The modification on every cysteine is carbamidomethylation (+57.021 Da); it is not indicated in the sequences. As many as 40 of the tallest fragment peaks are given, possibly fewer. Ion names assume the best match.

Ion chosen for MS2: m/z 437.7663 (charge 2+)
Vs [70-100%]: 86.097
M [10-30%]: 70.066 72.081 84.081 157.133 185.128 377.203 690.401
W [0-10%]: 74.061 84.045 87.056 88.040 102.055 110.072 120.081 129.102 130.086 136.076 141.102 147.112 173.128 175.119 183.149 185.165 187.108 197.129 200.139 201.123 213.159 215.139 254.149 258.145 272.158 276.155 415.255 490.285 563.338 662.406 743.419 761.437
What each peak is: 86.097 is immonium L/I; 157.133 is a(2); 185.128 is b(2); 690.401 is y(6); 377.203 is y(3); 84.081 is immonium K-NH3; 147.112 is y(1); 129.102 is y(1)-H2O; 490.285 is y(4); 201.123 is internal-SL; 761.437 is y(7); 74.061 is immonium T; 173.128 is internal-SL-CO; 130.086 is y(1)-NH3; 272.158 is b(3); 276.155 is y(2); 254.149 is b(3)-H2O; 84.045 is immonium E-H2O; 102.055 is immonium E; 258.145 is y(2)-H2O; 215.139 is internal-IT; 415.255 is internal-SLIT; 197.129 is internal-IT-H2O
Rank 1: LASLITEK (prob. 0.99)
Mass error: +1.0 ppm | Matched intensity: 71% | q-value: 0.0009 | Taxon: Pseudoramibacter alactolyticus | Measured neutral mass: 873.518 Da

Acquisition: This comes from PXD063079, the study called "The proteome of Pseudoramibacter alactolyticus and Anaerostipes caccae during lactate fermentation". Species listed for the study: Anaerostipes caccae and Pseudoramibacter alactolyticus. Conditions of this sample: material: cells; time: mid-exponential phase. The proteins were cleaved with trypsin. Recorded with HCD fragmentation (instrument: Q Exactive).